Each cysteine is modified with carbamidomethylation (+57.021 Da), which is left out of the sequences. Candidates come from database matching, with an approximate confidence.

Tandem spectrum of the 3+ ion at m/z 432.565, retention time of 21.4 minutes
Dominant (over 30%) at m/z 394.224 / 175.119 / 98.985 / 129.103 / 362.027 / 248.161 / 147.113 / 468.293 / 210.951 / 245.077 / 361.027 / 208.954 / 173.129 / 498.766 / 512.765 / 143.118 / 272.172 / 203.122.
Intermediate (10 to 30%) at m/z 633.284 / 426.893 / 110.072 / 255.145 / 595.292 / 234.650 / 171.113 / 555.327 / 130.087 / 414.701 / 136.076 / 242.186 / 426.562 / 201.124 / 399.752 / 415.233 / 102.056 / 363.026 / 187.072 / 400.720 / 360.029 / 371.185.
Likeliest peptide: DRRPSESPVPR [0.90]
Modifications: none; Formula: C53H90N20O18; Theoretical neutral mass: 1294.6742 Da; Bonds covered: 5 of 10; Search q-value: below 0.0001; Order taken from the database: R2-E6, P8-V9
Marked peaks: 102.056: immonium E, 175.119: y_1, 234.650: y_4++, 255.145: y_2-NH3, 272.172: y_2, 371.185: b_6++, 394.224: y_10+++, 414.701: b_7++, 426.562: precursor-H2O+++, 426.893: precursor-NH3+++, 468.293: y_4, 512.765: b_9++, 555.327: y_5, 595.292: b_5-NH3

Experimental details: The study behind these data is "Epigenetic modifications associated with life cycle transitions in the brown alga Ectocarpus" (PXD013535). Species sampled: Ectocarpus siliculosus. Sample details: strain: Ec32; material: histones from isolated nuclei; extract: acid-extracted histones, SDS-PAGE gel band, protease digest. Proteolysis: trypsin. The instrument in this experiment was Q Exactive HF-X; ions were fragmented by HCD.